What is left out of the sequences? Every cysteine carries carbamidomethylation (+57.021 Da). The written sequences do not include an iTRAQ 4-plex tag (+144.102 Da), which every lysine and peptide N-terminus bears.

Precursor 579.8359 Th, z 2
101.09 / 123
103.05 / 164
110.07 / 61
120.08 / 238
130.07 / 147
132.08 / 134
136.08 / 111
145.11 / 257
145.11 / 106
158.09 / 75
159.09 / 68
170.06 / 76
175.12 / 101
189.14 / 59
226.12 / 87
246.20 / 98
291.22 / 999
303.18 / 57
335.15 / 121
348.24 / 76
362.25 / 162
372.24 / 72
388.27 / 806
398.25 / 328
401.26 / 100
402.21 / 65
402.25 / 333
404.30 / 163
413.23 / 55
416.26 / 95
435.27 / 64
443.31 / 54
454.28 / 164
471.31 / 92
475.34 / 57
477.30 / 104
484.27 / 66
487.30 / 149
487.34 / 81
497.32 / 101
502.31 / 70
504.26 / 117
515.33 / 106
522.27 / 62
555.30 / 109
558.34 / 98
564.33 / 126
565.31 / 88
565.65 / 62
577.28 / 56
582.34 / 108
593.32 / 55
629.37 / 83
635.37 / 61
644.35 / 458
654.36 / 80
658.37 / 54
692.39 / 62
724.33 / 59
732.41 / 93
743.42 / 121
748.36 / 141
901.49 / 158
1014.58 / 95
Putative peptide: LGTVPQFPR
Assignment confidence: 98%
Molecular formula: C51[13C]3H87N14[15N]O13
Monoisotopic mass: 1157.6679 Da
Error: -9.2 ppm
Share of listed intensity explained: 34%
Bonds covered: 4 of 8
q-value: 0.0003
Source protein: Basement membrane-specific heparan sulfate proteoglycan core protein (HSPG2, P98160)
Protein's organism: Homo sapiens
Observed mass: 1157.657 Da
Matched peaks:
a3: 388.27
y5: 644.35
b3-H2O: 398.25
intact tag: 145.11
F immonium: 120.08
y8: 901.49
y6: 743.42
b4: 515.33
b4-H2O: 497.32
y1: 175.12
b3: 416.26
a4: 487.34
y1-NH3: 158.09
y3-NH3: 402.21

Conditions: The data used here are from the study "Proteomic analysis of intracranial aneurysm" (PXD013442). Taxon: Homo sapiens. The sample: material: brain vessel tissue; groups in itraq mix: control and three intracranial aneurysm subgroups (pooled). Proteolysis was carried out with trypsin. Acquisition details: instrument LTQ Orbitrap, fragmentation HCD.